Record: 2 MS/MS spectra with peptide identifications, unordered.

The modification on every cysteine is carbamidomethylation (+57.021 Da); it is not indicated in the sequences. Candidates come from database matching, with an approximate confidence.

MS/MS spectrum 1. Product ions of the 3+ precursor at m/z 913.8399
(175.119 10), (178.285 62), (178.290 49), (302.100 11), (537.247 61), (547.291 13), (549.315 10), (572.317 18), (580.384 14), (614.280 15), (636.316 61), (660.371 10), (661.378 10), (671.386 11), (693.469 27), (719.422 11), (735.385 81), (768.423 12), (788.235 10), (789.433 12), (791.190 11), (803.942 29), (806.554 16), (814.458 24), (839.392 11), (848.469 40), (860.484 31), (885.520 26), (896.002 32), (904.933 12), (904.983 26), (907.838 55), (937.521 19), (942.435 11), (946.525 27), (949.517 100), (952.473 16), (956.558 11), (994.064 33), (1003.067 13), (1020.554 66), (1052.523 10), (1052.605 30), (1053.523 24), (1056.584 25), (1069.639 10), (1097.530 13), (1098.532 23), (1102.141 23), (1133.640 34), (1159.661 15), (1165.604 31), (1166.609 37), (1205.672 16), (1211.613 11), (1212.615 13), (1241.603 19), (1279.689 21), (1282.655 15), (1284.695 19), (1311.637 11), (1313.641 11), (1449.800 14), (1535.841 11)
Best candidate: AGKPLLIIAEDVEGEALATLVVNTM(+15.99)R
Confidence in the match: probable
Peaks accounted for:
  949.52 y8
  735.39 y6
  1020.55 y9
  537.25 y4
  636.32 y5
  907.84 p-H2O^3
  848.47 y7
  1133.64 y10
  994.06 b20-H2O^2
  896.00 b18^2
  860.48 b17^2
  1052.61 b21^2
  803.94 b16^2
  946.53 b19^2
  693.47 b7
  885.52 y8-CH4SO
  1102.14 b22^2
  937.52 b19-H2O^2
  572.32 y5-CH4SO
  806.55 b8
  580.38 b6
  1003.07 b20^2
  768.42 b15^2
  956.56 y9-CH4SO
  671.39 y6-CH4SO
  1535.84 b15
  175.12 y1
  1069.64 y10-CH4SO

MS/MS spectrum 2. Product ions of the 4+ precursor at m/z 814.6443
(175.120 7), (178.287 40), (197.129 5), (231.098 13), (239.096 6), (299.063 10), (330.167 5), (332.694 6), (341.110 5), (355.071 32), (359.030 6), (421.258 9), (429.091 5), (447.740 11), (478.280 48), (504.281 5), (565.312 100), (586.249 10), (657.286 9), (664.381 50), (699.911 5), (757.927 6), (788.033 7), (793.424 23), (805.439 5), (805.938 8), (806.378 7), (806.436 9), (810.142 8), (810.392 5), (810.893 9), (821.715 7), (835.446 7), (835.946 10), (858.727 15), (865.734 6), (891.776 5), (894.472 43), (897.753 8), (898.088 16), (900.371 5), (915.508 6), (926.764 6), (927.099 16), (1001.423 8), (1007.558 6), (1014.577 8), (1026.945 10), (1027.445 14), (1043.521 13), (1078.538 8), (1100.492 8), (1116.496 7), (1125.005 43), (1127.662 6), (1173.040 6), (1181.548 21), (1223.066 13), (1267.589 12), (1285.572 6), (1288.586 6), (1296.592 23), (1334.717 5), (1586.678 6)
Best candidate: GDGEQVAGGETVANWDPHTMPVITEVSGFVR
Confidence in the match: confident
Peaks accounted for:
  565.31 y5
  664.38 y6
  478.28 y4
  894.47 y8
  1125.01 b22^2
  793.42 y7
  1296.59 b25^2
  1181.55 b23^2
  1027.45 b20^2 M+1
  1223.07 b24-H2O^2
  231.10 ET internal
  447.74 y8^2
  586.25 b6
  1026.95 b20^2
  835.95 y15^2 M+1
  421.26 y3
  657.29 b7
  810.14 p-H2O^4
  1001.42 b11
  1078.54 y19^2
  1100.49 b12
  175.12 y1
  835.45 y15^2
  1116.50 b22-NH3^2
  1007.56 y9
  1586.68 b16
  1173.04 b23-NH3^2
  1285.57 b14
  332.69 y6^2
  900.37 b10
  197.13 PV internal
  341.11 b4-H2O
  810.39 p-NH3^4
  504.28 y9^2
  1334.72 y12
  330.17 ETV internal

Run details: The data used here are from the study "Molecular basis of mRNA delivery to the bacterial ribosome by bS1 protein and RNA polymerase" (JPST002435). This one is from Escherichia coli. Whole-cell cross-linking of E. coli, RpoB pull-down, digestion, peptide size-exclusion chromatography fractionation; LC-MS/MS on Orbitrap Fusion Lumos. The digesting enzyme was trypsin. Instrument: Orbitrap Fusion Lumos, HCD.